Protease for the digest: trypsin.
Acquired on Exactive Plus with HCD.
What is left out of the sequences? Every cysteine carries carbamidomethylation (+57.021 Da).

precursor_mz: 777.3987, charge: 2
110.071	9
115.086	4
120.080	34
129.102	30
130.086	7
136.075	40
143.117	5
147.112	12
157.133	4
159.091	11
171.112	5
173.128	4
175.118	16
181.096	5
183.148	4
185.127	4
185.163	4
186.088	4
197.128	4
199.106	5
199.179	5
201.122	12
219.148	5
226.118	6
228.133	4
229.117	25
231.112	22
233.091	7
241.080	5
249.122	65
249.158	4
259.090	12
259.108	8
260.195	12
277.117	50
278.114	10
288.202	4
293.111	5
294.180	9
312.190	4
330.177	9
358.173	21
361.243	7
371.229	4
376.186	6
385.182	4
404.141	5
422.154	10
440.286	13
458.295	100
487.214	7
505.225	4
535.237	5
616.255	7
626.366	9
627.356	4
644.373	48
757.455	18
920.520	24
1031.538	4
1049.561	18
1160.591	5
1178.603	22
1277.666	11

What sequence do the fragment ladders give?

At charge 2+, a precursor m/z of 777.3987 gives a neutral mass of 1552.783 Da.

y-ion series, C-terminus onward, starting at 19.018 (water plus a proton):
y1 147.112: +128.094 = K
y2 260.195: +113.083 = L/I
y3 361.243: +101.048 = T
y4 458.295: +97.052 = P
y5 644.373: +186.078 = W
y6 757.455: +113.082 = L/I
y7 920.520: +163.065 = Y
y8 1049.561: +129.041 = E
y9 1178.603: +129.042 = E
y10 1277.666: +99.063 = V
Spacing between the final y ion and MH+: 276.12 = a gap that fits E + F (order open)

b series, N-terminal end first, starting from the mass of a proton (1.007):
b2 277.117: +276.110 = a gap that fits E + F (order open)
b3 376.186: +99.069 = V
b4 505.225: +129.039 = E

The steps fix (276.110 Da)VEEYLWPTLK, where a mass stands for residues that they leave open. Any L could be I.

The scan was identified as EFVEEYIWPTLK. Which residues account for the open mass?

276.110 Da is EF, whose residues add up to 276.111.
Total: 1552.781 Da calculated, 1552.783 Da from the precursor.

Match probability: 0.99
Peak annotations: imm F (120.08), y1-H2O (129.10), y1-NH3 (130.09), imm Y (136.08), y1 (147.11), imm W (159.09), int PT-CO (171.11), int PT-H2O (181.10), int PT (199.11), int VE-CO (201.12), int VE (229.12), int EE-H2O (241.08), a2 (249.12), int EE (259.09), b2-H2O (259.11), y2 (260.20), b2 (277.12), int EY (293.11), int PTL-H2O (294.18), int PTL (312.19), b3-H2O (358.17), y3 (361.24), b3 (376.19), int WPT (385.18), int EEY-H2O (404.14), int EEY (422.15), y4-H2O (440.29), y4 (458.30), b4-H2O (487.21), b4 (505.23), int EEYI (535.24), b5-H2O (616.26), y5-H2O (626.37), y5 (644.37), y6 (757.46), y7 (920.52), y8 (1049.56), y9-H2O (1160.59), y9 (1178.60), y10 (1277.67)